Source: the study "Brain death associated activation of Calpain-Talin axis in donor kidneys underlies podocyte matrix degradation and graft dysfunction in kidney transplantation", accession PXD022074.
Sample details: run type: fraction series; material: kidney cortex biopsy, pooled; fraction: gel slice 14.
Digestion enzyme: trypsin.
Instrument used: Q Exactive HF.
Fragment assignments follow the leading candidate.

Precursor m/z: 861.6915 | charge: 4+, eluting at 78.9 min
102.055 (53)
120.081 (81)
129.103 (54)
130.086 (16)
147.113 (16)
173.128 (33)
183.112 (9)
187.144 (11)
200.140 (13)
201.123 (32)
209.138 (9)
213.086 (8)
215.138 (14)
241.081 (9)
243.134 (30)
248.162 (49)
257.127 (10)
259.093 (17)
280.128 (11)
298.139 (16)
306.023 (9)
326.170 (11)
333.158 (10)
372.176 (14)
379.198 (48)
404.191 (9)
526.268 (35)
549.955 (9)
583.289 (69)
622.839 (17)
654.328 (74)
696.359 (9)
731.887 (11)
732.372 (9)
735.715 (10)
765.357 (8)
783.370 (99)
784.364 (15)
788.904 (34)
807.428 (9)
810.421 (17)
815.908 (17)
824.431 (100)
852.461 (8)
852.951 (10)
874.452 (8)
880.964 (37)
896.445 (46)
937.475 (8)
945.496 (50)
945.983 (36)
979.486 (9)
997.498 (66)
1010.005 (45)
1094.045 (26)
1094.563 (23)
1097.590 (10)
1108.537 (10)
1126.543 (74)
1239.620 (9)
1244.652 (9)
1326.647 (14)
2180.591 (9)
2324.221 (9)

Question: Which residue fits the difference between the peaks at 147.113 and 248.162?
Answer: The two peaks differ by 101.049; this matches threonine (T), residue mass 101.048.

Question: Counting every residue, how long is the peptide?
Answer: Length: 31 residues.

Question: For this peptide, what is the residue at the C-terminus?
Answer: K = lysine.

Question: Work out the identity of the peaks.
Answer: {"Imm-E": 102.055, "Imm-F": 120.081, "y1-H2O": 129.103, "y1-NH3": 130.086, "y1": 147.113, "internal-SI-CO": 173.128, "b2-NH3": 183.112, "internal-TI-CO": 187.144, "b2": 200.140, "internal-SI": 201.123, "internal-TI": 215.138, "internal-EE-H2O": 241.081, "internal-EL": 243.134, "y2": 248.162, "internal-EE": 259.093, "internal-FAN": 333.158, "internal-LEE": 372.176, "y3": 379.198, "internal-FANA": 404.191, "y4": 526.268, "b15³⁺": 549.955, "y5": 583.289, "b11²⁺": 622.839, "y6": 654.328, "b12²⁺": 696.359, "b13²⁺": 731.887, "b20³⁺": 735.715, "y7-H2O": 765.357, "y7": 783.370, "b14²⁺": 788.904, "b15-NH3²⁺": 815.908, "b15²⁺": 824.431, "b16²⁺": 880.964, "y8": 896.445, "b17²⁺": 945.496, "y9-H2O": 979.486, "y9": 997.498, "b18²⁺": 1010.005, "b20-H2O²⁺": 1094.045, "b20-NH3²⁺": 1094.563, "b10": 1097.590, "y10-H2O": 1108.537, "y10": 1126.543, "y11": 1239.620, "b11": 1244.652, "y12": 1326.647}

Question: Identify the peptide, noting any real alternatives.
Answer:
#1 AKLDNNKELAFFANALEEVSIETIEAGFMTK: 0.99

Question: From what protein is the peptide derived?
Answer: Isocitrate dehydrogenase [NADP] cytoplasmic (IDH1, O75874), residues 344 to 374.

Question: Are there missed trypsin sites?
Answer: Missed cleavage count: 2; located after K2 and K7.

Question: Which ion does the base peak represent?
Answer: m/z 824.431 is due to b15²⁺, that is, the first 15 residues (AKLDNNKELAFFANA), charge 2+.

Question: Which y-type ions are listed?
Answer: y1, y2, y3, y4, y5, y6, y7, y8, y9, y10, y11 and y12.